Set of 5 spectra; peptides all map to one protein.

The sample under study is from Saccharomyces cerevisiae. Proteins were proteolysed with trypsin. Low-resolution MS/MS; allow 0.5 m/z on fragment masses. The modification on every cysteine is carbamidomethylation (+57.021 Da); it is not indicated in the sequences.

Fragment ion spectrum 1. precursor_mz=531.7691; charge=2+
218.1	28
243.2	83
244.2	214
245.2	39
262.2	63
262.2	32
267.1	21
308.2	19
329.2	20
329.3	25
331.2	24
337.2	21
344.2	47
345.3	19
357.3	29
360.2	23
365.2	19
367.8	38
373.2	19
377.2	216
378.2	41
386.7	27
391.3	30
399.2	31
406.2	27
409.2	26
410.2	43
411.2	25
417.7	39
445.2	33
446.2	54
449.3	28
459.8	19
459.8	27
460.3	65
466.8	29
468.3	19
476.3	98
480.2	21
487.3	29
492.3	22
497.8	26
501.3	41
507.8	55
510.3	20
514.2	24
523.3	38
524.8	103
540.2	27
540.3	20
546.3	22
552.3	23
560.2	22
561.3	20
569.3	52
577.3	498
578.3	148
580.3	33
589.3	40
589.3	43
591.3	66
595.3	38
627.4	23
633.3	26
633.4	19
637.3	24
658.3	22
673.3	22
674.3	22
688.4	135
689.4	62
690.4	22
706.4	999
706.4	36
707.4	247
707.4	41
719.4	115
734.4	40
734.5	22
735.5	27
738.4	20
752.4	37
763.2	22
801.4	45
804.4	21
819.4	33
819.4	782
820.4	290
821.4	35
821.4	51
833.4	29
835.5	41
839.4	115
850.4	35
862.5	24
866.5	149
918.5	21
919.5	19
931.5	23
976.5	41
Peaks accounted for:
  262.2 y2 +DK
  377.2 y3 +D
  476.3 y4 +V
  577.3 y5 +T
  706.4 y6 +E
  819.4 y7 +I
  918.5 y8 +V
  244.2 b3 +SGV
  357.3 b4 +I
  360.2 y3-NH3
  560.2 y5-NH3
  688.4 y6-H2O
  468.3 b5-H2O
  569.3 b6-H2O
  329.3 a4
  378.2 y3 iso1
  578.3 y5 iso1
  820.4 y7 iso1
Call: SGVIETVDDK [0.99]

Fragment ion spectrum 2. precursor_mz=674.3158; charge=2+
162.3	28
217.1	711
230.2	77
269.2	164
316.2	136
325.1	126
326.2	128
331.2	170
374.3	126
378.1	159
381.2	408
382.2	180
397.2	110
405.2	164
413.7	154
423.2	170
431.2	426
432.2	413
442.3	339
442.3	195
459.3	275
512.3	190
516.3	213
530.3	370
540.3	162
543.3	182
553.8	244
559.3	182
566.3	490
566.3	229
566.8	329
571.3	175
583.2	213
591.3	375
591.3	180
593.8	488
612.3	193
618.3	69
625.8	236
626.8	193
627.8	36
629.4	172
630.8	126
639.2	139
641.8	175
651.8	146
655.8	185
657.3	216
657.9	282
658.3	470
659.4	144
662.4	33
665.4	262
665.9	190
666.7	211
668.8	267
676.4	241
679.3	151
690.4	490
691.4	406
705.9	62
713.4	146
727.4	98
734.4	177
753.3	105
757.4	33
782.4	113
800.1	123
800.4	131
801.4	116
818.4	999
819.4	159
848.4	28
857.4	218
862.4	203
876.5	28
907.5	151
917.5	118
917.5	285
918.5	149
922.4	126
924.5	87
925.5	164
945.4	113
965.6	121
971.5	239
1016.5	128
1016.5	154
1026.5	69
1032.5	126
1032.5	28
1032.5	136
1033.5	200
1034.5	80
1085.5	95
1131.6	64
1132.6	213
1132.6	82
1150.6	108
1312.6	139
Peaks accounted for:
  405.2 y3 +EEK
  591.3 y5 +DA
  690.4 y6 +V
  818.4 y7 +Q
  917.5 y8 +V
  1032.5 y9 +D
  1131.6 y10 +V
  566.3 y10^2
  630.8 y11^2 +E
  217.1 b2 +SE
  316.2 b3 +V
  431.2 b4 +D
  530.3 b5 +V
  658.3 b6 +Q
  757.4 b7 +V
  800.4 y7-H2O
  512.3 b5-H2O
  925.5 b9-H2O
  459.3 y4-NH3 or y8^2
  665.4 parent-H2O^2
  659.4 b6 iso1
  819.4 y7 iso1
  918.5 y8 iso1
Call: SEVDVQVDAEEK [0.99]

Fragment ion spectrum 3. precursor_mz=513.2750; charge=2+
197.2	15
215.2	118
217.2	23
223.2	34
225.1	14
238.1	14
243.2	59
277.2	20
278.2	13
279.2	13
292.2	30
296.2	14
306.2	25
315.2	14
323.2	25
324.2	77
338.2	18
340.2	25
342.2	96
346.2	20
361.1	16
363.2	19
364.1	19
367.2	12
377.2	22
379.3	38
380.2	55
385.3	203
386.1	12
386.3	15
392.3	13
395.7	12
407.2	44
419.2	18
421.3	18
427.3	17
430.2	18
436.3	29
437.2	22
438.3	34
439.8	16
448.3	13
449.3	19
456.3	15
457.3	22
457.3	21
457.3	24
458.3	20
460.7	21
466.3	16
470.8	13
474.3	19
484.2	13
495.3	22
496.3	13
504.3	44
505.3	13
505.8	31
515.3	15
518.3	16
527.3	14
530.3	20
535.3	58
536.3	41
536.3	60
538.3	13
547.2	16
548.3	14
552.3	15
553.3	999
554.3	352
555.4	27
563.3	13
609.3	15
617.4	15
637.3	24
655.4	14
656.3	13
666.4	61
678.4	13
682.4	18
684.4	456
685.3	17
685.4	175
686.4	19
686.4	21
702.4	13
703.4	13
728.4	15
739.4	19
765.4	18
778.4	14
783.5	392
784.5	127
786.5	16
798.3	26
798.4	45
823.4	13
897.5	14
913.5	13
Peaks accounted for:
  385.3 y3 +HTK
  553.3 y5 +PA
  277.2 y5^2
  684.4 y6 +M
  783.5 y7 +V
  243.2 b2 +EI
  342.2 b3 +V
  438.3 y4-H2O
  535.3 y5-H2O
  536.3 y5-NH3
  666.4 y6-H2O
  324.2 b3-H2O
  215.2 a2
  504.3 parent-H2O^2
  386.1 y3 iso1
  554.3 y5 iso1
  685.3 y6 iso1
  784.5 y7 iso1
Call: EIVMPAHTK [0.99]

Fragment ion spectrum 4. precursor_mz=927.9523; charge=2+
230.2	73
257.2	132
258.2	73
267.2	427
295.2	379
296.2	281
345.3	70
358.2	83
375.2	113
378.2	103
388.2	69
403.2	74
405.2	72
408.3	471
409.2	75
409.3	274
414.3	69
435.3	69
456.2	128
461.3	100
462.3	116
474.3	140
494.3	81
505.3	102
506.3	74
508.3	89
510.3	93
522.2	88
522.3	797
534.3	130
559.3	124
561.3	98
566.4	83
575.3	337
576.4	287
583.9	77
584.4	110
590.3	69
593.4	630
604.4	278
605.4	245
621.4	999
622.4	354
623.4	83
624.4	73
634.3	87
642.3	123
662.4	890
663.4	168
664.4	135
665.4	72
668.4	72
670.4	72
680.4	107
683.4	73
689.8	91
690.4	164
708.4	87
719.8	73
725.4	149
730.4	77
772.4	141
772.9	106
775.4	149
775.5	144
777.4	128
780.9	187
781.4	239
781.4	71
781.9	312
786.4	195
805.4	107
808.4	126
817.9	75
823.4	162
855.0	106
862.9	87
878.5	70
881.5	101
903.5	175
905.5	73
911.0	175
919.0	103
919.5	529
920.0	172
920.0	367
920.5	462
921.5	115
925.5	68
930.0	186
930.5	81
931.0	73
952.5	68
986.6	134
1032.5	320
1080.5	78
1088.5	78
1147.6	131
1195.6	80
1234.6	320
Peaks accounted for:
  461.3 y3 +WQK
  575.3 y4 +N
  662.4 y5 +S
  775.4 y6 +L
  903.5 y7 +Q
  1032.5 y8 +E
  1147.6 y9 +D
  1234.6 y10 +S
  780.9 y13^2 +LNV
  295.2 b2 +FF
  408.3 b3 +L
  522.3 b4 +N
  621.4 b5 +V
  708.4 b6 +S
  823.4 b7 +D
  952.5 b8 +E
  1080.5 b9 +Q
  257.2 y2-H2O
  505.3 b4-NH3
  604.4 b5-NH3
  690.4 b6-H2O
  805.4 b7-H2O
  267.2 a2
  494.3 a4
  593.4 a5
  680.4 a6
  919.0 parent-H2O^2
  409.2 b3 iso1
  622.4 b5 iso1
  663.4 y5 iso1
Call: FFLNVSDEQLSNWQK [0.99]

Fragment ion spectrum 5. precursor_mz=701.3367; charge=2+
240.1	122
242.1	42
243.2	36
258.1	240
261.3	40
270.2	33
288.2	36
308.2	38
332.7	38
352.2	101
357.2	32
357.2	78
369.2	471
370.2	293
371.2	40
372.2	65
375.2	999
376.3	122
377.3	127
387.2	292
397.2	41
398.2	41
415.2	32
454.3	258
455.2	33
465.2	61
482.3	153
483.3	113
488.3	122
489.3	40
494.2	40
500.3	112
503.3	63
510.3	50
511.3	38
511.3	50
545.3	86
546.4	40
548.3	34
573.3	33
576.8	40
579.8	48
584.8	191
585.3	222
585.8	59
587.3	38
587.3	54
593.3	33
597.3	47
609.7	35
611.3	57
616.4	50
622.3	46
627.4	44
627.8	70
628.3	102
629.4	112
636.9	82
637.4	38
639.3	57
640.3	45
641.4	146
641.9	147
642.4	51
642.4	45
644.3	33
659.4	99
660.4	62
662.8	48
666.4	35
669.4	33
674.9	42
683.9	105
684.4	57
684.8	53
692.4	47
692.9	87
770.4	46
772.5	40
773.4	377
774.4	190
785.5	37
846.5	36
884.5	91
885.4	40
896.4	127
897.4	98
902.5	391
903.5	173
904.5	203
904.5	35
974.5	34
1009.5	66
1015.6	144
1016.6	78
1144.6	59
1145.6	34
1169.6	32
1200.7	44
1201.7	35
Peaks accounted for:
  375.2 y3 +PMK
  488.3 y4 +L
  545.3 y5 +G
  659.4 y6 +N
  773.4 y7 +N
  902.5 y8 +E
  1015.6 y9 +I
  1144.6 y10 +E
  636.9 y11^2 +Q
  258.1 b2 +EQ
  387.2 b3 +E
  500.3 b4 +I
  629.4 b5 +E
  357.2 y3-H2O
  641.4 y6-H2O
  884.5 y8-H2O
  240.1 b2-H2O
  369.2 b3-H2O
  482.3 b4-H2O
  611.3 b5-H2O
  896.4 b8-H2O
  1009.5 b9-H2O
  376.3 y3 iso1
  489.3 y4 iso1
  546.4 y5 iso1
  774.4 y7 iso1
  903.5 y8 iso1
  1016.6 y9 iso1
  1145.6 y10 iso1
Call: EQEIENNGLPMK [0.99]

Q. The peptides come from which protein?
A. Imitation switch two complex protein 1 (ITC1, P53125).

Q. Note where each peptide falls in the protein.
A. EIVMPAHTK (187-195), EQEIENNGLPMK (481-492), FFLNVSDEQLSNWQK (928-942), SEVDVQVDAEEK (1103-1114), SGVIETVDDK (1238-1247).

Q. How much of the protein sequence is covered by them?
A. In residues: 58 of 1264, or 5%.